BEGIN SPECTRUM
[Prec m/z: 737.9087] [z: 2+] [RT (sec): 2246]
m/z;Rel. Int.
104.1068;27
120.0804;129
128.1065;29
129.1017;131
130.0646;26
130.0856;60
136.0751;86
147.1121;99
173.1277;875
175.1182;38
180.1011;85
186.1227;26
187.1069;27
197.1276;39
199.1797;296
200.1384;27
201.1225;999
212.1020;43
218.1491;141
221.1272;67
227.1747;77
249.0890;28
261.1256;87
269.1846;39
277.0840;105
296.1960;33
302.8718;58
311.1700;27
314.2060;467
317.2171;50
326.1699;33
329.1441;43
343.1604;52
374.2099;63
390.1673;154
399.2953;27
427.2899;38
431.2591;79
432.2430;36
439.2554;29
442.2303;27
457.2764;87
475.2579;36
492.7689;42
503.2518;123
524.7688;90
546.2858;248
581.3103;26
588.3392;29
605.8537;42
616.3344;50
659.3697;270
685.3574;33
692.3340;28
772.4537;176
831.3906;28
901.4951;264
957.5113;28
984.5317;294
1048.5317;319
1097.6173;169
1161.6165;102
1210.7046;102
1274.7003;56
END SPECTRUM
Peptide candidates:
  TVLIM[Oxidation]ELIN[Deamidated]NVAK - 65%
  TVLIM[Oxidation]ELINN[Deamidated]VAK - 35%
Too few site-determining ions to place the modification firmly.
From protein: ATP synthase F(1) complex catalytic subunit beta, mitochondrial (Atp5f1b, P56480) | Taxon: Mus musculus | Neutral mass: 1473.803 Da
Fragment ions under the best match: b2+ 201.1225, a2+ 173.1277, b3+ 314.2060, y9+ 1048.5317, int LI-CO 199.1797, y9-CH4SO+ 984.5317, y6+ 659.3697, y8+ 901.4951, y5+ 546.2858, y7+ 772.4537, y10-CH4SO+ 1097.6173, int IM[Oxidation]E 390.1673, y2+ 218.1491, y1-H2O+ 129.1017, int LIM[Oxidation]E 503.2518, int M[Oxidation]E 277.0840, y11-CH4SO+ 1210.7046, y10+ 1161.6165, y1+ 147.1121, y9++ 524.7688, int IM[Oxidation] 261.1256, y4+ 431.2591, int LI 227.1747, int LIM[Oxidation] 374.2099, y1-NH3+ 130.0856, y11+ 1274.7003, int IN[Deamidated]N 343.1604, y3+ 317.2171, int N[Deamidated]NV 329.1441, y9-CH4SO++ 492.7689, b4+ 427.2899, b6-H2O+ 685.3574, b3-H2O+ 296.1960, int M[Oxidation]E-CO 249.0890, y2-H2O+ 200.1384, int IN[Deamidated]NV 442.2303, a4+ 399.2953, y10++ 581.3103

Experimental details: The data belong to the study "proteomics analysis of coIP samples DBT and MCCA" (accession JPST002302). The sample derives from Mus musculus. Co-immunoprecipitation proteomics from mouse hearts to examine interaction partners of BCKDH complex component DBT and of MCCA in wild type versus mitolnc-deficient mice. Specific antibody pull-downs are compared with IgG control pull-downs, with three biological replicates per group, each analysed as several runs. Recorded for this sample: genotype: wild type; treatment: anti-DBT antibody pull-down. Peptides were generated by digestion with trypsin. Instrument = Q Exactive; fragmentation = HCD.